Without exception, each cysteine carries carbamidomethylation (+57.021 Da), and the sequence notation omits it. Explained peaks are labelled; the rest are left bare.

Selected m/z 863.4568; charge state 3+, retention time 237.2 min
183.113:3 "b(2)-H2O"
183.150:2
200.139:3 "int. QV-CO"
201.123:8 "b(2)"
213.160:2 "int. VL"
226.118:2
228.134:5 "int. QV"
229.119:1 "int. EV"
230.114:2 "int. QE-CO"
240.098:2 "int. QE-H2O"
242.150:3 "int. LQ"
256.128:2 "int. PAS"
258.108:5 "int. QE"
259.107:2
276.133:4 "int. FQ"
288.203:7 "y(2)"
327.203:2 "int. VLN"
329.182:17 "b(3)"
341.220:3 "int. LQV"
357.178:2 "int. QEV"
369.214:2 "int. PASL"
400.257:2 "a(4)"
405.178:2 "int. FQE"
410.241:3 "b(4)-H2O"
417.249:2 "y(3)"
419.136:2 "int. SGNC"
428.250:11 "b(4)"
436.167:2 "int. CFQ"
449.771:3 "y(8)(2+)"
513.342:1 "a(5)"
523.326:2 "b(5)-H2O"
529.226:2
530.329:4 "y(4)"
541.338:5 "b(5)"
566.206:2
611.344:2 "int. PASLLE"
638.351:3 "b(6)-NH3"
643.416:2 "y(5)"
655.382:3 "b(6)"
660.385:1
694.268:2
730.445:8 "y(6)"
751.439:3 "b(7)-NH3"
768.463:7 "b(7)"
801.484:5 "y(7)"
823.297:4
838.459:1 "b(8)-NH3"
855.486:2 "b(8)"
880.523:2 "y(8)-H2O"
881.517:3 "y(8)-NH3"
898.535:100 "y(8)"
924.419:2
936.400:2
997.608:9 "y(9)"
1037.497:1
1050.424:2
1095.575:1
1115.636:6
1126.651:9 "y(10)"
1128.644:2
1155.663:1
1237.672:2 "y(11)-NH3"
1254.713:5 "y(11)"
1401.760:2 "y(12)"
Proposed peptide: SLQVLNLSGNCFQEVPASLLELR with an M+1 precursor [probable]; SLQVLNLSGN[Deamidated]CFQEVPASLLELR [unlikely]
A deamidated peptide is hard to tell from a heavier isotope of the unmodified one.
Calculated mass: 2586.3476 Da | Bond coverage: 18 of 22 | Protein: Leucine-rich repeat-containing protein 58 (LRRC58, Q96CX6) | Position in protein: 121-143 | Species: Homo sapiens | Order not fixed by the main ion series: S1-L2, G9-C11, L22-R23

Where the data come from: The sample originates from Homo sapiens. Digestion enzyme: trypsin. Peptide fragmentation: HCD.